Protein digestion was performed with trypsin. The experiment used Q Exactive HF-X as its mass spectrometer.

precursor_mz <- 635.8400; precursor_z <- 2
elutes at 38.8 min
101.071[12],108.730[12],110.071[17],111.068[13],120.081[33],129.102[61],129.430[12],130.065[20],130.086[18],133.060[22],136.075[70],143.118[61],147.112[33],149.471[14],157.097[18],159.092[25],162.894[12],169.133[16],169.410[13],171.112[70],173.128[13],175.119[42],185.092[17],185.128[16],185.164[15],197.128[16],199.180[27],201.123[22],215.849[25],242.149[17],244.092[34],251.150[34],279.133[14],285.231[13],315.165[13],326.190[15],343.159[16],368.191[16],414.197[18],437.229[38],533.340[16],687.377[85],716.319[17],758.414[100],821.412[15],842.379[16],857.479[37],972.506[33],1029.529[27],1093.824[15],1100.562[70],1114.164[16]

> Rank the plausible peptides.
{"AVAGDVAGAAEALR": 0.99}

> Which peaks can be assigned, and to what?
- 143.118: a2
- 171.112: b2
- 175.119: y1
- 242.149: b3
- 244.092: internal-AGD
- 343.159: internal-VAGD
- 414.197: b5
- 687.377: y7
- 758.414: y8
- 857.479: y9
- 972.506: y10
- 1029.529: y11
- 1100.562: y12

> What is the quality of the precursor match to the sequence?
The deviation from the calculated m/z of 635.8411 is -1.8 ppm.

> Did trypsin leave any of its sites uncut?
The peptide contains none.